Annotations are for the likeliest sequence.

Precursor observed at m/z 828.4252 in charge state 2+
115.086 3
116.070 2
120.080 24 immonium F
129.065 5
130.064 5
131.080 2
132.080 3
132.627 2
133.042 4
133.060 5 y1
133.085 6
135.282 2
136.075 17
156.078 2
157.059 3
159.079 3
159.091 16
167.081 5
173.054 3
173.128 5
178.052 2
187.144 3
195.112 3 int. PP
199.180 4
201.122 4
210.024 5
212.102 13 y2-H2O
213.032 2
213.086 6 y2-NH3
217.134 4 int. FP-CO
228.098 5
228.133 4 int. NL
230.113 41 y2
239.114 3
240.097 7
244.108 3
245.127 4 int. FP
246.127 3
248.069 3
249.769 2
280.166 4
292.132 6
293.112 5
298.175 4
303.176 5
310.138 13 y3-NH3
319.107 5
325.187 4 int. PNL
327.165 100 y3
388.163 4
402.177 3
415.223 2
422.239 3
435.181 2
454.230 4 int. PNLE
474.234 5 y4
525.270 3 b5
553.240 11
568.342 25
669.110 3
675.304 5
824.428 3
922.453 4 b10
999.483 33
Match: APNLEGGPSVFIFPPN (confidence 80%) or something else (confidence 20%)

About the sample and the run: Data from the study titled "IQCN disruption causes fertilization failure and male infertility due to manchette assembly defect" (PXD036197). Species: Mus musculus. The study examines how loss of the IQ-motif protein IQCN causes sperm head defects and fertilization failure. Calmodulin was immunoprecipitated from testes of wild-type and Iqcn knockout mice (two per group) and co-precipitated proteins were quantified label-free by LC-MS to find calmodulin-binding proteins altered by IQCN loss. Experimental condition: strain: C57BL/6J; material: testis; time: 8 weeks of age; extract: calmodulin immunoprecipitation eluate. Protease: trypsin. Mass spectrometer used: Q Exactive HF. The software merged each recognised isotope cluster into one peak at charge 1.